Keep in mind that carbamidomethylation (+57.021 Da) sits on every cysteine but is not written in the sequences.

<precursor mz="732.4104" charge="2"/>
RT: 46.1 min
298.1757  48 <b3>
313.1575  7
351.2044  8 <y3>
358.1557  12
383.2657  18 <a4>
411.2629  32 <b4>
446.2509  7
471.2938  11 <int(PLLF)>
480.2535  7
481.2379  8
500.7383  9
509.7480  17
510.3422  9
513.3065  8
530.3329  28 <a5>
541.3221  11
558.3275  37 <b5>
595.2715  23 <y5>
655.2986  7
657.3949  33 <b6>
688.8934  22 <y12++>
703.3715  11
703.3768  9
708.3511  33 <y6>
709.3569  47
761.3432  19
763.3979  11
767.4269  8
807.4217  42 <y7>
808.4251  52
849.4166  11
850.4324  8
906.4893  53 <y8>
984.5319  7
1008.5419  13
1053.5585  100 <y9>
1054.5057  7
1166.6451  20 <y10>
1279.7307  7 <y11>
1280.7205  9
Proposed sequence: SPLLFVVIDEFGK (confident)
Elemental formula: C71H110N14O19
Theoretical neutral mass: 1462.8072 Da
Precursor mass error: -0.6 ppm
Share of listed intensity explained: 62%
Bonds covered: 9 of 12
Precursor neutral mass: 1462.806 Da

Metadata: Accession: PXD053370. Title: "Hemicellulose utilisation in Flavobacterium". Sampled organism(s): Flavobacterium sp. F52. The proteins were cleaved with trypsin. Run on Orbitrap Fusion.